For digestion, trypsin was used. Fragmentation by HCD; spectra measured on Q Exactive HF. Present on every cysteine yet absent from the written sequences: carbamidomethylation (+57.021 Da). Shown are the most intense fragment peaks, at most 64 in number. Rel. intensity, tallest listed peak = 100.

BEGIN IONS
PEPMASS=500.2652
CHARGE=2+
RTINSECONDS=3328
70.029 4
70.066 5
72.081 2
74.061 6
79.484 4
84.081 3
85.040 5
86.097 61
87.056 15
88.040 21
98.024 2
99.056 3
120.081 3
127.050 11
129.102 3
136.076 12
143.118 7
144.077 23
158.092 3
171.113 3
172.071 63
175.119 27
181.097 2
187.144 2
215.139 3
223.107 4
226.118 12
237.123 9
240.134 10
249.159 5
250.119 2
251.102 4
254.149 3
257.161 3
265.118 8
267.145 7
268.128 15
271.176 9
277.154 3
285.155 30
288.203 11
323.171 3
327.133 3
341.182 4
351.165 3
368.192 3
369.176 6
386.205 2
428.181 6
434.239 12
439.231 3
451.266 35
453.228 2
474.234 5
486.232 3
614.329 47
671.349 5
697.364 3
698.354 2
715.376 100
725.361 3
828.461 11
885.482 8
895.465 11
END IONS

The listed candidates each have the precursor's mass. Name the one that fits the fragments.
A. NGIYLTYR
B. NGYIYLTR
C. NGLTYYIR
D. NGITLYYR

(C)
b and y ions matched: 7 for A, 4 for B, 10 for C and 8 for D.

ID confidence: 99%
Ion assignments: 175.119 y1; 288.203 y2; 451.266 y3; 614.329 y4; 715.376 y5; 828.461 y6; 885.482 y7; 172.071 b2; 285.155 b3; 386.205 b4; 158.092 y1-NH3; 271.176 y2-NH3; 434.239 y3-NH3; 697.364 y5-H2O; 698.354 y5-NH3; 267.145 b3-H2O; 268.128 b3-NH3; 368.192 b4-H2O; 369.176 b4-NH3; 87.056 a1; 144.077 a2; 257.161 a3; 143.118 int(GL-CO); 171.113 int(GL); 187.144 int(LT-CO); 215.139 int(LT); 237.123 int(TY-CO); 249.159 int(YI-CO); 265.118 int(TY); 277.154 int(YI); 327.133 int(YY); 428.181 int(TYY); 74.061 immonium T; 86.097 immonium L/I; 136.076 immonium Y